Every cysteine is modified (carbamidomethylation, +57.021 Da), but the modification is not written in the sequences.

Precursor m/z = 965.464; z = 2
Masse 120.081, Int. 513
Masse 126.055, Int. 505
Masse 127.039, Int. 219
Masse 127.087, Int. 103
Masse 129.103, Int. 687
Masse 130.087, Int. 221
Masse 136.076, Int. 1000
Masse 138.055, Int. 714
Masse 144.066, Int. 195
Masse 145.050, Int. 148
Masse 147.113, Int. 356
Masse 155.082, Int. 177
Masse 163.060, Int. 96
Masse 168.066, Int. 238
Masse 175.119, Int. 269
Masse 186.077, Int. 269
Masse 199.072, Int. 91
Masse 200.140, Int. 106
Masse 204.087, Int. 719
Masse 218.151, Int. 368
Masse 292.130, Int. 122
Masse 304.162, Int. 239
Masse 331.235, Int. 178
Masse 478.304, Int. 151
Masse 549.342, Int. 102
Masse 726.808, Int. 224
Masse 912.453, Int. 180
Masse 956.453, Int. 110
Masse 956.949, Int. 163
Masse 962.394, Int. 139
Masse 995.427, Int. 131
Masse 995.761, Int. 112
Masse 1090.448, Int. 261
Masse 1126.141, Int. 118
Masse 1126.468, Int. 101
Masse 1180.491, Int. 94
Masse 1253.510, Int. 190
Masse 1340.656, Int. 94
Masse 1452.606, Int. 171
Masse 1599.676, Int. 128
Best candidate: KGEGSMNEEQYQAFLAK
Posterior probability: 99%
Runners-up: none in contention
Modifications: none
Chemical formula: C83H128N22O29S
Explained intensity: 53%
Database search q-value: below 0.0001
Observed mass: 1928.913 Da
Fragment matches:
147.11	y1
218.15	y2
331.24	y3
478.30	y4
549.34	y5
1340.66	y11
962.39	b9
1090.45	b10
1253.51	b11
1452.61	b13
726.81	b13++
1599.68	b14
129.10	y1-H2O
130.09	y1-NH3
200.14	y2-H2O
956.45	precursor-H2O++
956.95	precursor-NH3++
292.13	int QY
120.08	immonium F
136.08	immonium Y

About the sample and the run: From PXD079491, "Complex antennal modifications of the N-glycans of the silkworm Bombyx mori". Sample: Bombyx mori. Sample details: extract: HILIC glycopeptide enrichment, trypsin in-solution digest. The enzyme used for digestion was trypsin. The peptide ions were fragmented by HCD; the mass spectrometer was Q Exactive HF.